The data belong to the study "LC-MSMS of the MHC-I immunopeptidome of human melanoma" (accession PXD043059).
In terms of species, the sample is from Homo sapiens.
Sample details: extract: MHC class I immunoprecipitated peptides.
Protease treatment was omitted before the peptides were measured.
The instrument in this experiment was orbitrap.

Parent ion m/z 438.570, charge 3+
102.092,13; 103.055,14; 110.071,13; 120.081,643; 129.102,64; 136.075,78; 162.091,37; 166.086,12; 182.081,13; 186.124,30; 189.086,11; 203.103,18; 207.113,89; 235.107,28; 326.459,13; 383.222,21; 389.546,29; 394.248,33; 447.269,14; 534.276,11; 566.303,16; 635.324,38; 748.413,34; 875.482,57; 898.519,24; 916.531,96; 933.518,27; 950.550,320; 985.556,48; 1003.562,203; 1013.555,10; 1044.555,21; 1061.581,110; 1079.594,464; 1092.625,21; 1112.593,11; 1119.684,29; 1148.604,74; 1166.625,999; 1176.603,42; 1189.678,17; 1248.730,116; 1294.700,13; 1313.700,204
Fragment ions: 120.081 = F immonium, 136.075 = Y immonium, 182.081 = y1, 186.124 = internal GK, 207.113 = a2, 235.107 = b2, 383.222 = y6(2+), 389.546 = y10(3+), 447.269 = y7(2+), 534.276 = y4-NH3, 635.324 = y5-NH3, 748.413 = y6-NH3, 933.518 = y8-NH3, 950.550 = y8, 1061.581 = y9-H2O, 1079.594 = y9, 1166.625 = y10, 1313.700 = precursor
Possible identities:
  FSEGKITGRRY (0.99)
Modified residues: none; Theoretical neutral mass: 1312.6888 Da; Explained intensity: 75%; Source protein: DnaJ homolog subfamily C member 13 (DNAJC13, O75165); Precursor neutral mass: 1312.688 Da; Order not fixed by the main ion series: I6-R10